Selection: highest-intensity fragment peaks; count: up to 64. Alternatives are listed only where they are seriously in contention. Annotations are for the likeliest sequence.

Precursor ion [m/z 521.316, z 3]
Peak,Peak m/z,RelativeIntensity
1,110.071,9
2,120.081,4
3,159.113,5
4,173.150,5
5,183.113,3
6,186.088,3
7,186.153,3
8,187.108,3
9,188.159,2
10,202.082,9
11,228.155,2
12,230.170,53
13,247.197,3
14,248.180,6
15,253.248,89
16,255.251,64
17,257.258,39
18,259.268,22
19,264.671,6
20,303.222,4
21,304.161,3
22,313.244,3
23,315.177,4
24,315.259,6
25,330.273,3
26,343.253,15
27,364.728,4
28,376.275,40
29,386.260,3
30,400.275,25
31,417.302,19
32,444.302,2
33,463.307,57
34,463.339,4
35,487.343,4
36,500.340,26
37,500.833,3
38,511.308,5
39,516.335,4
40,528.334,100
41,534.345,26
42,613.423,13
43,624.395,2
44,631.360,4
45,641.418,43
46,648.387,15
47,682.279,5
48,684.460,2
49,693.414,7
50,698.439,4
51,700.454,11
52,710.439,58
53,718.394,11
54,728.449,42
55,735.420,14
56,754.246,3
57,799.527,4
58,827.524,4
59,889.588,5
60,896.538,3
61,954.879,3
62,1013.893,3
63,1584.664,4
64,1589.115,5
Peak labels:
376.275  y1
463.307  y2
534.345  y3
648.387  y4
735.420  y5
343.253  b1
400.275  b2
528.334  b3
641.418  b4
728.449  b5
827.524  b6
516.335  y3-H2O
631.360  y4-NH3
718.394  y5-NH3
511.308  b3-NH3
624.395  b4-NH3
710.439  b5-H2O
896.538  b7-H2O
315.259  a1
500.340  a3
613.423  a4
700.454  a5
799.527  a6
159.113  internal-SV-CO
186.088  internal-GQ
187.108  internal-SV
202.082  internal-SN
230.170  cleaved tag
Sequences that fit:
- (tmt)-LGQLSVSNASK(tmt) (prob. 99%)
PTMs: a TMT 6/10/11-plex tag on the N-terminus and a TMT 6/10/11-plex tag on K11
Formula: C62[13C]8H122N16[15N]2O21
Calculated monoisotopic mass: 1560.9241 Da
Share of listed intensity explained: 63%
Protein match: Citrate synthase (KIW84_055064, A0A9D4WXP9)
Residues: 512-522
Order not shown by the fragments: none

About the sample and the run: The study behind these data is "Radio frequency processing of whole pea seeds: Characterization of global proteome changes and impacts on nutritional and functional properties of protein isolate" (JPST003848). Species sampled: Lathyrus oleraceus subsp. oleraceus. Sample conditions: material: seed protein isolate. Protease used: trypsin. Measurements were performed with Q Exactive as the instrument.